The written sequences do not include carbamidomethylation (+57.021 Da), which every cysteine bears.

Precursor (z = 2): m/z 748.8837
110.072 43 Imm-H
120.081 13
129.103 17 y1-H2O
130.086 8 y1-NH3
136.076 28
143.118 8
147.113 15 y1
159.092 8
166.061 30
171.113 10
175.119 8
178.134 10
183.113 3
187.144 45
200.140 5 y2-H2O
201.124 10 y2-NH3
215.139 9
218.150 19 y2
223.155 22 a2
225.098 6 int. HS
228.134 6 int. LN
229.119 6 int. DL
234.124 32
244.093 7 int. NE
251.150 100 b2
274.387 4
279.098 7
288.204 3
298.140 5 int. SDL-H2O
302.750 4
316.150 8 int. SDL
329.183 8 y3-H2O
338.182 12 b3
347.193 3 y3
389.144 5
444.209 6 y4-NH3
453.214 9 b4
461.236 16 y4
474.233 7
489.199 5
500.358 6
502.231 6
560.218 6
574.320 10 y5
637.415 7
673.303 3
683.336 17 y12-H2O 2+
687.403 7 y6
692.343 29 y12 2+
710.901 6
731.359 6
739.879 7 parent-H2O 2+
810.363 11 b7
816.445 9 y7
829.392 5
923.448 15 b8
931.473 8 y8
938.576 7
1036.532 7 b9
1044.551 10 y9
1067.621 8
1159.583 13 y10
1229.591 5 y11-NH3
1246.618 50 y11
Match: LHSDLDELLNEAK (prob. 0.99)
Calculated monoisotopic mass: 1495.7518 Da; Measured neutral mass: 1495.753 Da

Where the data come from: Organism: Drosophila melanogaster. The sample: material: flight muscle. The digest was prepared with trypsin. Spectra were acquired by HCD fragmentation; the instrument was Q Exactive HF.